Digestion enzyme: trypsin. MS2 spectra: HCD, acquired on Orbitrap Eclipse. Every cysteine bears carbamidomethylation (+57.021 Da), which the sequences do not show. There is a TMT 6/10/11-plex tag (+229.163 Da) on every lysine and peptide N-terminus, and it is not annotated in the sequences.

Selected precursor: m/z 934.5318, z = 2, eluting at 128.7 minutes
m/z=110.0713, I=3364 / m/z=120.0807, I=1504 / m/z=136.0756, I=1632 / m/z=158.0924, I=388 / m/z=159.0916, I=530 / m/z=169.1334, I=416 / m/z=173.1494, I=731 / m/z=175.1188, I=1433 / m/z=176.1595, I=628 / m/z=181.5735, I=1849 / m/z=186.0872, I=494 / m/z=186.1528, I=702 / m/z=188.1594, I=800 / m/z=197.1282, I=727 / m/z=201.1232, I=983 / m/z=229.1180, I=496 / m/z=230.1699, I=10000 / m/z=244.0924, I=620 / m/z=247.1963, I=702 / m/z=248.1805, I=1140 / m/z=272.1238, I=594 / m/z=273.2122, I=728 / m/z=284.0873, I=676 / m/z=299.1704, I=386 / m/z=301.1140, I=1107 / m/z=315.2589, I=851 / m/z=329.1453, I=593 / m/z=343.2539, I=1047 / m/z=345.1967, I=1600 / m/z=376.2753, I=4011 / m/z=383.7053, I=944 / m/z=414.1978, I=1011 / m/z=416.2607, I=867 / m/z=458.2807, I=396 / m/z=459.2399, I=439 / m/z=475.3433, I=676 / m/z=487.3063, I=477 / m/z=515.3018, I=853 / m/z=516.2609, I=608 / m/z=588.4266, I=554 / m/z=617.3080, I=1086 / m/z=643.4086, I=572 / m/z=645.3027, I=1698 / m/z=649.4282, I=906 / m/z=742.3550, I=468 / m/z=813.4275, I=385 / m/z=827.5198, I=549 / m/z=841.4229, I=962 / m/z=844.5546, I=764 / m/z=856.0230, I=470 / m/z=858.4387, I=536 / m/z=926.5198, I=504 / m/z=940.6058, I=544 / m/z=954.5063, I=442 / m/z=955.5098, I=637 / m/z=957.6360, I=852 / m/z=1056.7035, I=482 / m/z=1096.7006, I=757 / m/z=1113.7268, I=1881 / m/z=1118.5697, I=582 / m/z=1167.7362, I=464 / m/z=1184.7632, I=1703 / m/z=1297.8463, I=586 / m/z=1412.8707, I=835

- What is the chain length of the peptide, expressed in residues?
  The peptide has 12 residues.

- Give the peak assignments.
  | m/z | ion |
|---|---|
| 230.1699 | intact tag |
| 376.2753 | y1 |
| 645.3027 | b4 |
| 136.0756 | imm. Y |
| 345.1967 | b1 |
| 617.3080 | a4 |
| 841.4229 | b6 |
| 475.3433 | y2 |
| 516.2609 | b3 |
| 588.4266 | y3 |
| 742.3550 | b5 |
| 954.5063 | b7 |
| 459.2399 | b2 |
| 813.4275 | a6 |

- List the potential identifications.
  #1 DNGEPVIYYLVK (confident, 99%)

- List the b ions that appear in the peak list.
  b1, b2, b3, b4, b5, b6 and b7.

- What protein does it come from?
  Chromodomain-helicase-DNA-binding protein 8 (Chd8, Q09XV5), residues 741 to 752.

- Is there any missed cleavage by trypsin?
  Missed sites: 0.